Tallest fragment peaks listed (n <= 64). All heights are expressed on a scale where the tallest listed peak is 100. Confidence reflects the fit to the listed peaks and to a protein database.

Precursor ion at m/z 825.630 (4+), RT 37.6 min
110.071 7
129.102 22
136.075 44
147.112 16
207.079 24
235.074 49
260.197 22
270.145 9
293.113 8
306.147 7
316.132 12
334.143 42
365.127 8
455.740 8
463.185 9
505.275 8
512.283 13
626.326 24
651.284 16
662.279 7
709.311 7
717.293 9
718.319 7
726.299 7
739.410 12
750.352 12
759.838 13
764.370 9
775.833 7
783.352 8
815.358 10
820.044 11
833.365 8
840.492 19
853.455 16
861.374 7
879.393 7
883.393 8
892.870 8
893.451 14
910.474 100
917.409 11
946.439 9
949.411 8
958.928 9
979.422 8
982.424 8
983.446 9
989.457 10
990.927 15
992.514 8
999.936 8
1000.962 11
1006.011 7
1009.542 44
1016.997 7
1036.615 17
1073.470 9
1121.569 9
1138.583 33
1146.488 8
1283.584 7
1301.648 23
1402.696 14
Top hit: M[Oxidation]SVETGLM[Oxidation]YSHHYSELTYEVGNINHDIK
Reliability: 99%
Alternative assignments: -
Molecular formula: C143H215N37O49S2 | Theoretical neutral mass: 3298.4911 Da | Explained intensity: 69% | Bond coverage: 16 of 27 | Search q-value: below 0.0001
Ions assigned:
* 147.112 = y1 +K
* 260.197 = y2 +I
* 512.283 = y4 +HD
* 626.326 = y5 +N
* 739.410 = y6 +I
* 853.455 = y7 +N
* 910.474 = y8 +G
* 455.740 = y8^2
* 1009.542 = y9 +V
* 505.275 = y9^2
* 1138.583 = y10 +E
* 1301.648 = y11 +Y
* 1402.696 = y12 +T
* 1283.584 = y21^2
* 946.439 = y24^3 +TGL
* 989.457 = y25^3 +E
* 235.074 = b2 +M[Oxidation]S
* 334.143 = b3 +V
* 463.185 = b4 +E
* 892.870 = b15^2
* 949.411 = b16^2 +L
* 999.936 = b17^2 +T
* 129.102 = y1-H2O
* 893.451 = y8-NH3
* 992.514 = y9-NH3
* 270.145 = b3-CH4SO
* 316.132 = b3-H2O
* 990.927 = b17-H2O^2
* 207.079 = a2
* 306.147 = a3
* 293.113 = YE internal
* 110.071 = Imm-H
* 136.075 = Imm-Y

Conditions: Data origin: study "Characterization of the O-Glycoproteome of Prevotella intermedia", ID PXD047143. Sample species: Prevotella intermedia ATCC 25611 = DSM 20706. Sample conditions: strain: ATCC 25611. Proteolytic enzyme: trypsin. Acquisition was done on Orbitrap Fusion Lumos.